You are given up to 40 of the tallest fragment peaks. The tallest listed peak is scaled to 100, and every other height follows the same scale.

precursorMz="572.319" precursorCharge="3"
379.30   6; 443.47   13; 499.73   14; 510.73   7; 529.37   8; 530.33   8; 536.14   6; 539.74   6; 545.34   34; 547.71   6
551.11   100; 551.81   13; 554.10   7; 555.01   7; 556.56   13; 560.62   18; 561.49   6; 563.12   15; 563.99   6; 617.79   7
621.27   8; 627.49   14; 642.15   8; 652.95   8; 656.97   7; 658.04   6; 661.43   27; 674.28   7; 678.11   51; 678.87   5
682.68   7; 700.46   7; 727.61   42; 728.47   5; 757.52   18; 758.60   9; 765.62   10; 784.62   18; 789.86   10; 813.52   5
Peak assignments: y7 2+ (379.30), y8 2+ (443.47), y10 2+ (556.56), y11 2+ (621.27), y12 2+ (678.11), y6 (700.46), y13 2+ (727.61), y7 (757.52), y7 13C (758.60), y14 2+ (784.62)
First choice: M[+15.9949]NVNEIIKGPILTEK
Confidence in the match: 0.99
Competing matches: nothing close
Modified residues: oxidation on M1 | Share of listed intensity explained: 32% | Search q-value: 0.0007 | Neutral mass: 1713.935 Da | Order taken from the database: P10-K15

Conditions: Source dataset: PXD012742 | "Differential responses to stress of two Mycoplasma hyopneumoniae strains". The study covers Mesomycoplasma hyopneumoniae J and Mesomycoplasma hyopneumoniae 7448. The study compares proteome responses to heat and oxidative stress between a pathogenic (7448) and a non-pathogenic (J) strain of Mycoplasma hyopneumoniae. Cultures of each strain were grown under control or stress conditions, with biological replicates each analysed twice by LC-MS/MS. Recorded for this sample: strain: 7448; treatment: control (no stress). Proteolysis was carried out with trypsin. The peptide ions were fragmented by CID; the mass spectrometer was LTQ Orbitrap Elite. Expect fragment mass errors of up to 0.5 m/z.